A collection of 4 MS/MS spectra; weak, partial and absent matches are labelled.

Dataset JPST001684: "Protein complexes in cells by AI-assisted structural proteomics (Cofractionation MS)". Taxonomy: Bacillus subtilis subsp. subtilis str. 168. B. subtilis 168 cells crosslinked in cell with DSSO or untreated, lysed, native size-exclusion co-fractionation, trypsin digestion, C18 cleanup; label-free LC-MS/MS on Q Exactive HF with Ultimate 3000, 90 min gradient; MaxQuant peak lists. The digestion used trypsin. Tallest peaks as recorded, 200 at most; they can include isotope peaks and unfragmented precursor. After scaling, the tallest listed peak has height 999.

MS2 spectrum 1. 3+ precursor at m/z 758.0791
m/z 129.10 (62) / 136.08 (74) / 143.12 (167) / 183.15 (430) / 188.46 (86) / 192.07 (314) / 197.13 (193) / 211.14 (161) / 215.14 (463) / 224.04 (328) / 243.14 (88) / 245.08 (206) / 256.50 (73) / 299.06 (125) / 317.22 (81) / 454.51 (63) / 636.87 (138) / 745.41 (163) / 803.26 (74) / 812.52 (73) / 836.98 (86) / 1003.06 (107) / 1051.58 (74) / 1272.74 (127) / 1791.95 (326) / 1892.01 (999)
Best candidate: EIEDISELAPLHNPANIVGIK
Est. probability: 60%
Could also be: none in contention
Assignments:
m/z 215.14: a(2)
m/z 636.87: y(12)²⁺
m/z 1272.74: y(12)
m/z 243.14: b(2)
m/z 836.98: y(16)²⁺
m/z 317.22: y(3)
m/z 129.10: y(1)-H2O

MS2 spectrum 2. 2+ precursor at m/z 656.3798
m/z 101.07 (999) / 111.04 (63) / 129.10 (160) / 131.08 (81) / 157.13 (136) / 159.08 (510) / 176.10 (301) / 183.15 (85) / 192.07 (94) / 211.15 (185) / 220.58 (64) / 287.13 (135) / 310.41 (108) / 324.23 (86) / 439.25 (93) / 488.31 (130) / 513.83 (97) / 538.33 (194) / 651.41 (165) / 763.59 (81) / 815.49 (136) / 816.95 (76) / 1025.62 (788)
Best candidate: TGQPLIDVILDK
Est. probability: 90%
Could also be: none in contention
Assignments:
m/z 101.07: imm Q
m/z 1025.62: y(9)
m/z 159.08: b(2)
m/z 538.33: int. PLIDV
m/z 651.41: int. PLIDVI
m/z 129.10: y(1)-H2O
m/z 815.49: y(7)
m/z 287.13: b(3)
m/z 488.31: y(4)
m/z 439.25: int. PLID
m/z 324.23: int. PLI
m/z 131.08: a(2)

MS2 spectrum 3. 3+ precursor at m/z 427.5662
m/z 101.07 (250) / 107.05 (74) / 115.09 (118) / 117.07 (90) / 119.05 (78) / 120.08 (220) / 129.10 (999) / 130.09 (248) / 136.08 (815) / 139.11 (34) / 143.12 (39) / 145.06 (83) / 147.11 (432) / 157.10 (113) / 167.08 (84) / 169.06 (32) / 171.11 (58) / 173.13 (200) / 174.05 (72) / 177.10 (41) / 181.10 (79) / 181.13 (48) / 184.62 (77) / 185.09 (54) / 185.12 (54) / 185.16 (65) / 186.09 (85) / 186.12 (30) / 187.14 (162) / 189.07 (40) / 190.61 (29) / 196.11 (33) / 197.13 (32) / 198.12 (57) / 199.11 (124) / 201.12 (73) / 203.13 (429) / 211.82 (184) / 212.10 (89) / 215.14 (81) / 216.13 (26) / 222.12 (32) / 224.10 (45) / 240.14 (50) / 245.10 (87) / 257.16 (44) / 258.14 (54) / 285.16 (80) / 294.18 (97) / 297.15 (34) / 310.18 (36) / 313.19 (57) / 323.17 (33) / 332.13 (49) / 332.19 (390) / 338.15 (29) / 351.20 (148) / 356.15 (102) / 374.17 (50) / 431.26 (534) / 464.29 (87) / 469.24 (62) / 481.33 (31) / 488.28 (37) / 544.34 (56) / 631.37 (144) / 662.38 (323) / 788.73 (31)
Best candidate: GSQTLYSIVGQK
Est. probability: 99%
Could also be: none in contention
Assignments:
m/z 129.10: y(1)-H2O
m/z 136.08: imm Y
m/z 431.26: y(4)
m/z 147.11: y(1)
m/z 332.19: y(3)
m/z 101.07: imm Q
m/z 130.09: y(1)-NH3
m/z 631.37: y(6)
m/z 356.15: b(4)-H2O
m/z 117.07: a(2)
m/z 145.06: b(2)
m/z 285.16: int. VGQ
m/z 469.24: b(5)-H2O
m/z 544.34: y(5)
m/z 258.14: y(2)-NH3
m/z 374.17: b(4)
m/z 257.16: y(2)-H2O
m/z 216.13: y(4)²⁺

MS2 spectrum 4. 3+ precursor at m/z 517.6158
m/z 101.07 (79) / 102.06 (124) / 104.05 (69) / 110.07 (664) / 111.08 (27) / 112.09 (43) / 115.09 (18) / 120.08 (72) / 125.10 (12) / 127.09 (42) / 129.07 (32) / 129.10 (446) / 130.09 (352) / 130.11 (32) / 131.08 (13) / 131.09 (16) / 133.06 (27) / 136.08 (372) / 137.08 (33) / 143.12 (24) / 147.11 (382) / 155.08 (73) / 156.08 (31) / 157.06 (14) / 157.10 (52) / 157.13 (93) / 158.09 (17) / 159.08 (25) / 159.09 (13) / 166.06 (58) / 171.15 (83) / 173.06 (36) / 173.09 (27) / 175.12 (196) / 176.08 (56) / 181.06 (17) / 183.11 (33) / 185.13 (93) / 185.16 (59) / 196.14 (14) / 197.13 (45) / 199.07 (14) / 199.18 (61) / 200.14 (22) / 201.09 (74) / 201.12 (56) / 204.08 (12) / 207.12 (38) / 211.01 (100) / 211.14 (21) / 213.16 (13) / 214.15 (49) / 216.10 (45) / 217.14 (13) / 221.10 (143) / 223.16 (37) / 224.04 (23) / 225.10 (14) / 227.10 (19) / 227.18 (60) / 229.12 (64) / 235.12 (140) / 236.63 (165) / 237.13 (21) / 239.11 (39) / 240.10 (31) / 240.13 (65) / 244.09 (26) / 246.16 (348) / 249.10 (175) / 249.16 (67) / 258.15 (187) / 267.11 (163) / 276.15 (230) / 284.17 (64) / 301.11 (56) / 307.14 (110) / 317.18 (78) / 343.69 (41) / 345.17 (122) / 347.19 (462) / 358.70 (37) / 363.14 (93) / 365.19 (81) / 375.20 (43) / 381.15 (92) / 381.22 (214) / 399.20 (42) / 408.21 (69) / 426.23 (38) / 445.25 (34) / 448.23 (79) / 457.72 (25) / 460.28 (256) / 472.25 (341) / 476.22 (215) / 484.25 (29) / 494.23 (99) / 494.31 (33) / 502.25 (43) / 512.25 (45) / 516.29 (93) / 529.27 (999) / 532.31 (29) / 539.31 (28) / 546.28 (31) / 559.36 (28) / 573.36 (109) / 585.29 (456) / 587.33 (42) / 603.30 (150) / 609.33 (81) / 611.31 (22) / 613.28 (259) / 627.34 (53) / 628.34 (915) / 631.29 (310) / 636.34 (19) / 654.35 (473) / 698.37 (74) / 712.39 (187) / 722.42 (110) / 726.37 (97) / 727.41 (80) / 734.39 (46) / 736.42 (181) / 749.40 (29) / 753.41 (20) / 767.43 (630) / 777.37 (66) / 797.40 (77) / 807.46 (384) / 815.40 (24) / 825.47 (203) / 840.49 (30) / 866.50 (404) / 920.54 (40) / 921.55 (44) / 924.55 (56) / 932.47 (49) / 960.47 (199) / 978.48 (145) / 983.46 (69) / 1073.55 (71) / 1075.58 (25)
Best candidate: EHNLHIAYLLAEK
Est. probability: 99%
Could also be: none in contention
Assignments:
m/z 110.07: imm H
m/z 347.19: y(3)
m/z 129.10: y(1)-H2O
m/z 807.46: y(7)
m/z 147.11: y(1)
m/z 136.08: imm Y
m/z 130.09: y(1)-NH3
m/z 631.29: b(5)
m/z 613.28: b(5)-H2O
m/z 460.28: y(4)
m/z 276.15: y(2)
m/z 476.22: b(4)-H2O
m/z 960.47: b(8)-H2O
m/z 258.15: y(2)-H2O
m/z 736.42: y(6)
m/z 249.10: b(2)-H2O
m/z 267.11: b(2)
m/z 603.30: a(5)
m/z 978.48: b(8)
m/z 102.06: a(1)
m/z 307.14: b(5)-H2O²⁺
m/z 573.36: y(5)
m/z 494.23: b(4)
m/z 726.37: b(6)-H2O
m/z 363.14: b(3)-H2O
m/z 381.15: b(3)
m/z 365.19: int. HNL
m/z 797.40: b(7)-H2O
m/z 1073.55: b(9)-H2O
m/z 408.21: b(7)²⁺
m/z 502.25: int. HNLH
m/z 399.20: b(7)-H2O²⁺
m/z 920.54: y(8)
m/z 239.11: a(2)
m/z 137.08: imm Y iso1
m/z 130.11: y(1)-H2O iso1
m/z 546.28: b(9)²⁺
m/z 111.08: imm H iso1
m/z 131.09: y(1)-NH3 iso1